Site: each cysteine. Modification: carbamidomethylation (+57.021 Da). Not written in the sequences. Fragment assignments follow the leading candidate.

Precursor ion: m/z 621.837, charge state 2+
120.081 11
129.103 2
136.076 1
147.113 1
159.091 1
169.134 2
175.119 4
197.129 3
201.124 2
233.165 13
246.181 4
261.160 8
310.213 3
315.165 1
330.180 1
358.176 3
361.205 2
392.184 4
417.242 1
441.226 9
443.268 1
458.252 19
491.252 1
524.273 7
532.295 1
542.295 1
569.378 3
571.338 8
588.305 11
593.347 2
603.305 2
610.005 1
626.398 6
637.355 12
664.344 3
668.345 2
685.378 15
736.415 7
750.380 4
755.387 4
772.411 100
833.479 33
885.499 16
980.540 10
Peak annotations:
m/z 120.081: F immonium
m/z 159.091: W immonium
m/z 175.119: y1
m/z 201.124: int IS
m/z 233.165: int FI-CO
m/z 261.160: int FI
m/z 315.165: int ISN
m/z 330.180: a3
m/z 358.176: b3
m/z 441.226: y3-NH3
m/z 458.252: y3
m/z 571.338: y4
m/z 668.345: y5-NH3
m/z 685.378: y5
m/z 755.387: y6-NH3
m/z 772.411: y6
m/z 885.499: y7
Putative peptide: (-17.03)-QVFISNLPWR, probability 99%
Matched intensity: 63% | Organism: Toxoplasma gondii | Residues the ladder does not order: Q1-F3, P8-W9

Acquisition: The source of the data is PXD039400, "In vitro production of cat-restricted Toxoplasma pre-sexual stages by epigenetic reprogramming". Organisms in this study: Homo sapiens and Toxoplasma gondii RH. The sample: strain: RH AP2XII-1 mAID / AP2XI-2 mAID; material: infected human foreskin fibroblast cells; genotype: AP2XII-1 and AP2XI-2 conditional double knockdown (auxin-inducible degron); treatment: indole-3-acetic acid (AP2 depletion); time: 48 h; medium: DMEM with 10% fetal bovine serum. Peptides were produced with trypsin as the protease. Spectra from Q Exactive HF.